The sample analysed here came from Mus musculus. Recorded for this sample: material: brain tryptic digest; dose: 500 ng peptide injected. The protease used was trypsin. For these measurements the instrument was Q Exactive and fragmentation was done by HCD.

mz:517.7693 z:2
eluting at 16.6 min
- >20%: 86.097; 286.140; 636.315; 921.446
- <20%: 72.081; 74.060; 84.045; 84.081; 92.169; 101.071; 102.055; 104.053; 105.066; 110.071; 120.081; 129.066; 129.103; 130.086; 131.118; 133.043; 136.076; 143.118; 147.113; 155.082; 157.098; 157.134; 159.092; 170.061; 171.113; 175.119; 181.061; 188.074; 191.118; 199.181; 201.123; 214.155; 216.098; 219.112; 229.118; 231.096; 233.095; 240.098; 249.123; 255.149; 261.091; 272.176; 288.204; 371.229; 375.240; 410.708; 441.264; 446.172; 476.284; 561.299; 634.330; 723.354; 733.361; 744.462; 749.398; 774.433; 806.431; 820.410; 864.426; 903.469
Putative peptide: LGDIC(cam)TSLR
Reliability: 99%
Modified residues: carbamidomethylation on C5 | Error: +1.4 ppm | Cleavages seen: 7 of 8 | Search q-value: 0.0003 | Species: Mus musculus
Annotated peaks: 175.119 -> y1 | 288.204 -> y2 | 476.284 -> y4 | 636.315 -> y5 | 749.398 -> y6 | 864.426 -> y7 | 921.446 -> y8 | 171.113 -> b2 | 286.140 -> b3 | 143.118 -> a2 | 201.123 -> int SL | 229.118 -> int DI | 446.172 -> int GDIC(cam) | 74.060 -> imm(T) | 86.097 -> imm(L/I) | 133.043 -> imm(C(cam))